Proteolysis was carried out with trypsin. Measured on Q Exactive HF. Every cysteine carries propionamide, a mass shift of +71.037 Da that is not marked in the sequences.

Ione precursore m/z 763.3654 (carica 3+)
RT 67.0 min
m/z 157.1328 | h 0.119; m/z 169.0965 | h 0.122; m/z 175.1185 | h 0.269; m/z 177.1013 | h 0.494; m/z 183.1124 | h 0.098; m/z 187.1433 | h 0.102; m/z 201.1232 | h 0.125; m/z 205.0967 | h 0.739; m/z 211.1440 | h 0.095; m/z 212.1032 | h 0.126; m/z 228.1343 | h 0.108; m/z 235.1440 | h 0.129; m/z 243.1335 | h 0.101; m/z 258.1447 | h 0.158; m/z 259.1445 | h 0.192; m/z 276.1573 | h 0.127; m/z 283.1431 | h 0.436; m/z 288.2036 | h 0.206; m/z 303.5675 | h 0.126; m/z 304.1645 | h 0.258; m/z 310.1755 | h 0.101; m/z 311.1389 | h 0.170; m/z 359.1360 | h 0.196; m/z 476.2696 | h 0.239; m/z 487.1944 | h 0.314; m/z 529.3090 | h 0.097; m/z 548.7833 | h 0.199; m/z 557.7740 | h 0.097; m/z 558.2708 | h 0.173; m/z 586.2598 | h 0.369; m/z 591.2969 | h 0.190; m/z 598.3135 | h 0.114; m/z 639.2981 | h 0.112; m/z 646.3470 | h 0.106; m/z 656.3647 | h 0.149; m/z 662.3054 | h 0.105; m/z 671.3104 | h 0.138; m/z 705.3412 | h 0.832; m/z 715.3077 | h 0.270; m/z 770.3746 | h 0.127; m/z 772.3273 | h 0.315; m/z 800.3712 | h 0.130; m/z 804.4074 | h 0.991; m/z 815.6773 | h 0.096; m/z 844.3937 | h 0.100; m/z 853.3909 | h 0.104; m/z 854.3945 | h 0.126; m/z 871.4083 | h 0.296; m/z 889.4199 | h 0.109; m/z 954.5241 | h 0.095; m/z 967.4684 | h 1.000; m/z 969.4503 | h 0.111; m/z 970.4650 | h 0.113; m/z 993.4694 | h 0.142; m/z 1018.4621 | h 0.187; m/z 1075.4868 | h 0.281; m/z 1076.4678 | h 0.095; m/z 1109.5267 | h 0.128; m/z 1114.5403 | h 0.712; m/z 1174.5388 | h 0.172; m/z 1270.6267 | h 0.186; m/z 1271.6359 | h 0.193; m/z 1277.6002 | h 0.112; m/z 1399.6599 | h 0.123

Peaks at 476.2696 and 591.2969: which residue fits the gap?
The gap is 115.0273, which matches aspartate (D), residue mass 115.0269.

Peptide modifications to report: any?
Yes. The peptide carries the following: oxidation on M6.

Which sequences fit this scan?
GFVPNM(ox)QVEGVFYVNDSLEK (secure, 99%)

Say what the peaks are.
a_2 at 177.10, int(SL-H2O) at 183.11, int(SL) at 201.12, b_2 at 205.10, int(PN) at 212.10, int(QV) at 228.13, int(LE) at 243.13, y_2-H2O at 258.14, y_2 at 276.16, int(FY-CO) at 283.14, b_3 at 304.16, int(FY) at 311.14, int(PNM(ox)) at 359.14, y_4 at 476.27, int(PNM(ox)Q) at 487.19, y_9(2+) at 557.77, int(PNM(ox)QV) at 586.26, y_5 at 591.30, y_6 at 705.34, int(PNM(ox)QVE) at 715.31, y_7 at 804.41, b_8-H2O at 871.41, b_8 at 889.42, y_8 at 967.47, b_9 at 1018.46, b_10 at 1075.49, y_9 at 1114.54, b_11 at 1174.54, y_11 at 1270.63, y_11+i at 1271.64, y_12 at 1399.66

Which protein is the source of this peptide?
RNA-splicing ligase RtcB homolog (RTCB, Q5E9T9), residues 25 to 44.